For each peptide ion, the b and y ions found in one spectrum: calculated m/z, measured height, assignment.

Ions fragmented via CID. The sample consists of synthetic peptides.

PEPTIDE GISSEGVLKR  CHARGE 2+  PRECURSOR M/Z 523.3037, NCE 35
m/z: 171.113; Int: 5 = b2
m/z: 175.119; Int: 7 = y1
m/z: 258.145; Int: 4 = b3
m/z: 286.698; Int: 6 = y5(2+)
m/z: 303.214; Int: 16 = y2
m/z: 345.177; Int: 1 = b4
m/z: 351.219; Int: 2 = y6(2+)
m/z: 394.735; Int: 17 = y7(2+)
m/z: 416.298; Int: 16 = y3
m/z: 438.251; Int: 100 = y8(2+)
m/z: 474.219; Int: 3 = b5
m/z: 494.793; Int: 6 = y9(2+)
m/z: 515.366; Int: 8 = y4
m/z: 531.241; Int: 1 = b6
m/z: 572.388; Int: 48 = y5
m/z: 630.309; Int: 3 = b7
m/z: 701.430; Int: 16 = y6
m/z: 743.393; Int: 8 = b8
m/z: 788.462; Int: 17 = y7
m/z: 871.488; Int: 2 = b9
m/z: 875.495; Int: 46 = y8

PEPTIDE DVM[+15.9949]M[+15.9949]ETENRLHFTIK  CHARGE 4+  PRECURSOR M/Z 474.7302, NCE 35
m/z: 147.113; Int: 2 = y1
m/z: 181.126; Int: 1 = y3(2+)
m/z: 215.103; Int: 10 = b2
m/z: 253.490; Int: 1 = y6(3+)
m/z: 254.660; Int: 1 = y4(2+)
m/z: 260.197; Int: 4 = y2
m/z: 305.524; Int: 1 = y7(3+)
m/z: 323.190; Int: 1 = y5(2+)
m/z: 343.538; Int: 6 = y8(3+)
m/z: 361.245; Int: 4 = y3
m/z: 362.138; Int: 4 = b3
m/z: 386.552; Int: 2 = y9(3+)
m/z: 420.235; Int: 9 = y10(3+)
m/z: 463.249; Int: 12 = y11(3+)
m/z: 463.536; Int: 6 = b11(3+)
m/z: 508.313; Int: 3 = y4
m/z: 509.173; Int: 3 = b4
m/z: 512.559; Int: 36 = b12(3+)
m/z: 514.804; Int: 9 = y8(2+)
m/z: 546.241; Int: 5 = b13(3+)
m/z: 561.273; Int: 100 = y13(3+)
m/z: 569.729; Int: 2 = b9(2+)
m/z: 579.325; Int: 9 = y9(2+)
m/z: 594.296; Int: 4 = y14(3+)
m/z: 626.271; Int: 2 = b10(2+)
m/z: 629.849; Int: 5 = y10(2+)
m/z: 638.216; Int: 4 = b5
m/z: 645.372; Int: 1 = y5
m/z: 694.370; Int: 6 = y11(2+)
m/z: 694.800; Int: 6 = b11(2+)
m/z: 739.264; Int: 1 = b6
m/z: 758.456; Int: 2 = y6
m/z: 767.888; Int: 2 = y12(2+)
m/z: 768.334; Int: 3 = b12(2+)
m/z: 868.306; Int: 1 = b7
m/z: 875.400; Int: 1 = b14(2+)
m/z: 914.557; Int: 1 = y7
m/z: 982.349; Int: 1 = b8
m/z: 1028.600; Int: 1 = y8
m/z: 1251.534; Int: 1 = b10

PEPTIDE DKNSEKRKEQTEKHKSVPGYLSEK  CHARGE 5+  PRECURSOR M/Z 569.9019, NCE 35
m/z: 179.590; Int: 1 = b3(2+)
m/z: 182.097; Int: 1 = y3(2+)
m/z: 286.819; Int: 1 = b7(3+)
m/z: 287.627; Int: 1 = b5(2+)
m/z: 329.517; Int: 1 = b8(3+)
m/z: 348.682; Int: 1 = y6(2+)
m/z: 351.674; Int: 1 = b6(2+)
m/z: 369.873; Int: 1 = y10(3+)
m/z: 372.532; Int: 1 = b9(3+)
m/z: 415.559; Int: 2 = y11(3+)
m/z: 429.725; Int: 1 = b7(2+)
m/z: 446.742; Int: 2 = y8(2+)
m/z: 448.900; Int: 2 = b11(3+)
m/z: 501.272; Int: 5 = y13(3+)
m/z: 534.613; Int: 5 = b13(3+)
m/z: 534.954; Int: 5 = y14(3+)
m/z: 554.306; Int: 4 = y10(2+)
m/z: 577.641; Int: 2 = y15(3+)
m/z: 580.299; Int: 4 = b14(3+)
m/z: 620.655; Int: 1 = y16(3+)
m/z: 622.323; Int: 6 = b10(2+)
m/z: 622.835; Int: 6 = y11(2+)
m/z: 639.335; Int: 16 = y5
m/z: 652.008; Int: 100 = b16(3+)
m/z: 686.883; Int: 8 = y12(2+)
m/z: 696.356; Int: 27 = y6
m/z: 702.342; Int: 2 = b6
m/z: 715.387; Int: 2 = y18(3+)
m/z: 717.382; Int: 3 = b18(3+)
m/z: 736.389; Int: 6 = b19(3+)
m/z: 737.368; Int: 9 = b12(2+)
m/z: 751.404; Int: 3 = y13(2+)
m/z: 758.085; Int: 2 = y19(3+)
m/z: 793.409; Int: 58 = y7
m/z: 801.416; Int: 5 = b13(2+)
m/z: 801.928; Int: 5 = y14(2+)
m/z: 828.438; Int: 7 = b21(3+)
m/z: 857.449; Int: 4 = b22(3+)
m/z: 858.443; Int: 2 = b7
m/z: 865.957; Int: 1 = y15(2+)
m/z: 869.945; Int: 1 = b14(2+)
m/z: 892.477; Int: 4 = y8
m/z: 900.463; Int: 1 = b23(3+)
m/z: 910.823; Int: 1 = y23(3+)
m/z: 930.479; Int: 1 = y16(2+)
m/z: 933.993; Int: 1 = b15(2+)
m/z: 977.509; Int: 1 = b16(2+)
m/z: 979.509; Int: 6 = y9
m/z: 986.538; Int: 1 = b8
m/z: 994.526; Int: 1 = y17(2+)
m/z: 1027.043; Int: 1 = b17(2+)
m/z: 1072.577; Int: 1 = y18(2+)
m/z: 1075.569; Int: 1 = b18(2+)
m/z: 1104.080; Int: 1 = b19(2+)
m/z: 1107.604; Int: 1 = y10
m/z: 1115.580; Int: 1 = b9
m/z: 1185.612; Int: 1 = b20(2+)
m/z: 1243.639; Int: 1 = b10
m/z: 1244.661; Int: 1 = y21(2+)
m/z: 1244.663; Int: 1 = y11
m/z: 1344.687; Int: 1 = b11
m/z: 1365.730; Int: 1 = y23(2+)
m/z: 1473.729; Int: 1 = b12
m/z: 1501.801; Int: 1 = y13
m/z: 1601.824; Int: 1 = b13

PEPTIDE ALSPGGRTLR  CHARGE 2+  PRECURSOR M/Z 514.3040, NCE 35
m/z: 175.119; Int: 33 = y1
m/z: 185.128; Int: 21 = b2
m/z: 272.160; Int: 17 = b3
m/z: 288.203; Int: 7 = y2
m/z: 301.690; Int: 2 = y5(2+)
m/z: 330.201; Int: 2 = y6(2+)
m/z: 369.213; Int: 4 = b4
m/z: 370.706; Int: 75 = b8(2+)
m/z: 378.727; Int: 100 = y7(2+)
m/z: 389.251; Int: 16 = y3
m/z: 422.243; Int: 84 = y8(2+)
m/z: 426.235; Int: 1 = b5
m/z: 427.248; Int: 2 = b9(2+)
m/z: 478.785; Int: 16 = y9(2+)
m/z: 483.256; Int: 14 = b6
m/z: 545.352; Int: 2 = y4
m/z: 602.373; Int: 4 = y5
m/z: 639.357; Int: 11 = b7
m/z: 659.395; Int: 4 = y6
m/z: 740.405; Int: 30 = b8
m/z: 756.448; Int: 25 = y7
m/z: 843.480; Int: 12 = y8
m/z: 853.489; Int: 56 = b9
m/z: 956.564; Int: 1 = y9

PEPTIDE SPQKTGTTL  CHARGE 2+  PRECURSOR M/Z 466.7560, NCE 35
m/z: 132.102; Int: 1 = y1
m/z: 185.092; Int: 12 = b2
m/z: 221.126; Int: 1 = b4(2+)
m/z: 233.150; Int: 12 = y2
m/z: 271.650; Int: 1 = b5(2+)
m/z: 300.161; Int: 1 = b6(2+)
m/z: 313.151; Int: 3 = b3
m/z: 334.197; Int: 1 = y3
m/z: 350.685; Int: 1 = b7(2+)
m/z: 374.714; Int: 22 = y7(2+)
m/z: 391.219; Int: 2 = y4
m/z: 401.209; Int: 12 = b8(2+)
m/z: 423.240; Int: 100 = y8(2+)
m/z: 441.246; Int: 10 = b4
m/z: 492.266; Int: 10 = y5
m/z: 542.293; Int: 4 = b5
m/z: 599.315; Int: 4 = b6
m/z: 620.361; Int: 34 = y6
m/z: 700.362; Int: 13 = b7
m/z: 748.420; Int: 32 = y7
m/z: 801.410; Int: 11 = b8
m/z: 845.473; Int: 1 = y8

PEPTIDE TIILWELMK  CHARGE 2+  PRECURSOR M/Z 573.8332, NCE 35
m/z: 215.139; Int: 22 = b2
m/z: 278.153; Int: 4 = y2
m/z: 328.223; Int: 16 = b3
m/z: 391.237; Int: 3 = y3
m/z: 410.225; Int: 1 = y6(2+)
m/z: 441.307; Int: 13 = b4
m/z: 466.767; Int: 13 = y7(2+)
m/z: 520.280; Int: 10 = y4
m/z: 523.309; Int: 2 = y8(2+)
m/z: 627.386; Int: 4 = b5
m/z: 706.359; Int: 37 = y5
m/z: 756.429; Int: 4 = b6
m/z: 819.443; Int: 36 = y6
m/z: 869.513; Int: 5 = b7
m/z: 932.527; Int: 100 = y7
m/z: 1000.554; Int: 4 = b8
m/z: 1045.611; Int: 1 = y8

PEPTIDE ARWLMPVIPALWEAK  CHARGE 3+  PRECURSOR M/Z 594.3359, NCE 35
m/z: 174.100; Int: 1 = y3(2+)
m/z: 218.150; Int: 2 = y2
m/z: 228.146; Int: 1 = b2
m/z: 264.158; Int: 1 = b4(2+)
m/z: 267.140; Int: 1 = y4(2+)
m/z: 323.682; Int: 1 = y5(2+)
m/z: 329.678; Int: 1 = b5(2+)
m/z: 347.193; Int: 1 = y3
m/z: 359.200; Int: 1 = y6(2+)
m/z: 378.205; Int: 4 = b6(2+)
m/z: 407.727; Int: 100 = y7(2+)
m/z: 414.225; Int: 4 = b3
m/z: 464.269; Int: 15 = y8(2+)
m/z: 513.803; Int: 1 = y9(2+)
m/z: 527.309; Int: 2 = b4
m/z: 533.272; Int: 9 = y4
m/z: 562.329; Int: 16 = y10(2+)
m/z: 568.326; Int: 4 = b10(2+)
m/z: 624.868; Int: 5 = b11(2+)
m/z: 627.849; Int: 1 = y11(2+)
m/z: 646.356; Int: 4 = y5
m/z: 658.349; Int: 14 = b5
m/z: 684.391; Int: 1 = y12(2+)
m/z: 717.393; Int: 5 = y6
m/z: 717.908; Int: 5 = b12(2+)
m/z: 755.402; Int: 1 = b6
m/z: 777.431; Int: 1 = y13(2+)
m/z: 782.429; Int: 2 = b13(2+)
m/z: 814.446; Int: 87 = y7
m/z: 817.947; Int: 2 = b14(2+)
m/z: 854.471; Int: 20 = b7
m/z: 855.482; Int: 8 = y14(2+)
m/z: 927.530; Int: 6 = y8
m/z: 967.555; Int: 33 = b8
m/z: 1026.598; Int: 1 = y9
m/z: 1064.607; Int: 1 = b9
m/z: 1123.651; Int: 1 = y10
m/z: 1135.645; Int: 1 = b10
m/z: 1248.729; Int: 1 = b11
m/z: 1254.692; Int: 1 = y11
m/z: 1367.776; Int: 1 = y12
m/z: 1434.808; Int: 1 = b12

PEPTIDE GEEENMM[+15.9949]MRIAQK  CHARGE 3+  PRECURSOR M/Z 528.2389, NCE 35
m/z: 187.071; Int: 9 = b2
m/z: 230.150; Int: 1 = y4(2+)
m/z: 275.171; Int: 1 = y2
m/z: 308.200; Int: 1 = y5(2+)
m/z: 316.114; Int: 2 = b3
m/z: 346.208; Int: 1 = y3
m/z: 373.721; Int: 2 = y6(2+)
m/z: 445.157; Int: 1 = b4
m/z: 447.238; Int: 6 = y7(2+)
m/z: 459.293; Int: 1 = y4
m/z: 512.759; Int: 4 = y8(2+)
m/z: 559.199; Int: 1 = b5
m/z: 562.712; Int: 1 = b9(2+)
m/z: 569.780; Int: 8 = y9(2+)
m/z: 615.394; Int: 1 = y5
m/z: 619.254; Int: 1 = b10(2+)
m/z: 634.301; Int: 25 = y10(2+)
m/z: 654.773; Int: 1 = b11(2+)
m/z: 690.240; Int: 10 = b6
m/z: 698.823; Int: 100 = y11(2+)
m/z: 718.802; Int: 1 = b12(2+)
m/z: 746.434; Int: 1 = y6
m/z: 763.344; Int: 1 = y12(2+)
m/z: 837.275; Int: 1 = b7
m/z: 893.470; Int: 1 = y7
m/z: 968.316; Int: 1 = b8
m/z: 1124.417; Int: 1 = b9
m/z: 1237.501; Int: 1 = b10
m/z: 1308.538; Int: 1 = b11